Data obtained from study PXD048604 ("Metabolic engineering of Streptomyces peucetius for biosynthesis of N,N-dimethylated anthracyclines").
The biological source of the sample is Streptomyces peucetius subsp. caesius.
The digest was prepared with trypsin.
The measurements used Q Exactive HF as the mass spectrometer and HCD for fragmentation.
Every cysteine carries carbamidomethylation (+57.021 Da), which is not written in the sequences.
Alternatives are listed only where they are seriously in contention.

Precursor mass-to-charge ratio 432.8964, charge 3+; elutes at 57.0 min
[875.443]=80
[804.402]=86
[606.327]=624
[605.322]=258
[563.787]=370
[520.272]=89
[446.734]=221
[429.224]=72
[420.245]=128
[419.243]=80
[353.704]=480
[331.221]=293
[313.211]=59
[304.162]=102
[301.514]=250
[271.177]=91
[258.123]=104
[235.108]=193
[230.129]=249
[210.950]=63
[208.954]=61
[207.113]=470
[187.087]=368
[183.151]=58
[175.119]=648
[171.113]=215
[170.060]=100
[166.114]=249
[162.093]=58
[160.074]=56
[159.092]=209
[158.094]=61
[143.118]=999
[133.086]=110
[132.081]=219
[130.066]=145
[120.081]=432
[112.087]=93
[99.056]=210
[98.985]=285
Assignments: 175.12 = y1; 331.22 = y2; 166.11 = y2 2+; 353.70 = y5 2+; 446.73 = y7 2+; 520.27 = y8 2+; 563.79 = y9 2+; 171.11 = b2; 158.09 = y1-NH3; 313.21 = y2-H2O; 429.22 = y3-NH3; 804.40 = y6-NH3; 875.44 = y7-NH3; 143.12 = a2; 207.11 = int(SF-CO); 235.11 = int(SF); 112.09 = Imm-R-NH3; 120.08 = Imm-F
First choice: GLSFADFLDRR 0.99
Modifications: none; Precursor mass error: +4.0 ppm; Explained intensity: 57%; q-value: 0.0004; Organism: Streptomyces peucetius; Measured neutral mass: 1295.667 Da; Stretches of unproven order: G1-L2, A5-D6, F7-D9